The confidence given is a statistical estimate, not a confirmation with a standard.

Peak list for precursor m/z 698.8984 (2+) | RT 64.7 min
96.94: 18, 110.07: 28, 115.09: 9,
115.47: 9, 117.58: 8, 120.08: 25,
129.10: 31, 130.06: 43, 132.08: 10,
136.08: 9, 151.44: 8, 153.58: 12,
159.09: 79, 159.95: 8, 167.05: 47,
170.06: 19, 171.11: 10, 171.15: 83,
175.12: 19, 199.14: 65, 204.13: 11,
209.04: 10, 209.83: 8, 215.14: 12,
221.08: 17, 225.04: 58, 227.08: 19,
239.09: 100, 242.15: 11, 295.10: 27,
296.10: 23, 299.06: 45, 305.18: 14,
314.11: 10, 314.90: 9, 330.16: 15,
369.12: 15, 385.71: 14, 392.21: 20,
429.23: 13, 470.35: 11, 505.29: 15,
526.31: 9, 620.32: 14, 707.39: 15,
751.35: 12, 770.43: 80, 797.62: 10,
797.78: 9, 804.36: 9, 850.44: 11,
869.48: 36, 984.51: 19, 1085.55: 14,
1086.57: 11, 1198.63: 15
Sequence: VVLTDVPFHLTR
Confidence: 99%
Calculated monoisotopic mass: 1395.7874 Da
Mass error: -3.7 ppm
Explained intensity: 34%
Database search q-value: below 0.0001
Organism: Nitrospira moscoviensis
Order not fixed by the main ion series: P7-F8, H9-T11
Marked peaks:
110.07	imm. H
120.08	imm. F
171.15	a2
175.12	y1
199.14	b2
330.16	internal LTD
385.71	y6^2
429.23	internal VLTD
526.31	y4
770.43	y6
869.48	y7
984.51	y8
1085.55	y9
1198.63	y10

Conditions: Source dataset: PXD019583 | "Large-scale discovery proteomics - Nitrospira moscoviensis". Sample: Nitrospira moscoviensis. Sample details: run type: fraction series; strain: M-1; genome: NZ_CP011801.1; material: cells; medium: NOB mineral salts medium with nitrite; setting: membrane bioreactor, steady state; extract: soluble protein fraction, high pH reversed-phase fractionated; fraction: high pH fraction 8. enzyme=trypsin. Acquired on Q Exactive.